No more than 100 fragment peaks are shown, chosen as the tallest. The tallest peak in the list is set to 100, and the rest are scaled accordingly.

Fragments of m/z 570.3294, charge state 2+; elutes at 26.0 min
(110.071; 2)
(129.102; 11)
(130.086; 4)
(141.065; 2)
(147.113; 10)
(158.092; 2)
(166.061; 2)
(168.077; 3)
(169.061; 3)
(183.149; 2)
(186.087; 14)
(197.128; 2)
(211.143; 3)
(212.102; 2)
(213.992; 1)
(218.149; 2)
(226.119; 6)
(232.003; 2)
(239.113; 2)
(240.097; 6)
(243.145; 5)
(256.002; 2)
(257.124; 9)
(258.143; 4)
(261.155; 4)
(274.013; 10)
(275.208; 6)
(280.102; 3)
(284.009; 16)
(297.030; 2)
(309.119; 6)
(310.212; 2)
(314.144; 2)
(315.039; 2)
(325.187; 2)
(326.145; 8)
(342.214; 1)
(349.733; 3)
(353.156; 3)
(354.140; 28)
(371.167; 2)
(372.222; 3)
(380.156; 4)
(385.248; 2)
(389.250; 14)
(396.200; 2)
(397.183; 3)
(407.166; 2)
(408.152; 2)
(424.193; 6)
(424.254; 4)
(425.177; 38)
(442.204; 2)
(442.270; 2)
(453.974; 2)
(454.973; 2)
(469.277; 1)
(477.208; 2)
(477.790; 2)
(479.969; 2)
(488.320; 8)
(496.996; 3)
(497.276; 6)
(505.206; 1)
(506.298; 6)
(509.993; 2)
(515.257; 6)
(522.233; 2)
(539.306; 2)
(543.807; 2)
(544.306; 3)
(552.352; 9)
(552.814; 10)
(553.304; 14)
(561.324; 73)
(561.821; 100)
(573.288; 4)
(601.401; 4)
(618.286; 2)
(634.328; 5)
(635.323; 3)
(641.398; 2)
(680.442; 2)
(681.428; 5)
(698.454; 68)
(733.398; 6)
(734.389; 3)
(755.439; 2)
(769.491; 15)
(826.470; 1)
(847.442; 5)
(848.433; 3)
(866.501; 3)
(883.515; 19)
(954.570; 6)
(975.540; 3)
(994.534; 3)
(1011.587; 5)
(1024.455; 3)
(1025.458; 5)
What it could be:
  QGANAPLVNKK (almost certain)
PTMs: none
Chemical formula: C49H86N16O15
Explained intensity: 74%
Protein match: Thioredoxin domain-containing protein 3 (NME8, Q8N427)
Residues: 99-109
Taxon: Homo sapiens
Order taken from the database: none
Interpreted peaks: 129.102 is y1-18 | 130.086 is y1-17 | 147.113 is y1 | 158.092 is a2 | 168.077 is b2-18 | 169.061 is b2-17 | 183.149 is int PL-28 | 186.087 is b2 | 211.143 is int PL | 239.113 is b3-18 | 240.097 is b3-17 | 243.145 is int NK | 257.124 is b3 | 275.208 is y2 | 310.212 is int PLV | 314.144 is int GANA | 342.214 is int VNK | 349.733 is y6^2 | 353.156 is b4-18 | 354.140 is b4-17 | 371.167 is b4 | 372.222 is y3-17 | 385.248 is y7^2 | 389.250 is y3 | 424.193 is b5-18 | 424.254 is int PLVN | 425.177 is b5-17 | 442.204 is b5 | 442.270 is y8^2 | 469.277 is y9-17^2 | 477.790 is y9^2 | 488.320 is y4 | 497.276 is b10^2 | 506.298 is y10^2 | 522.233 is b6-17 | 552.352 is int PLVNK | 561.324 is precursor-18^2 | 561.821 is precursor-17^2 | 601.401 is y5 | 634.328 is b7-18 | 681.428 is y6-17 | 698.454 is y6 | 733.398 is b8-18 | 734.389 is b8-17 | 769.491 is y7 | 847.442 is b9-18 | 866.501 is y8-17 | 954.570 is y9 | 975.540 is b10-18 | 1011.587 is y10

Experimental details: Species sampled: Homo sapiens. Note that fragmentation was by HCD.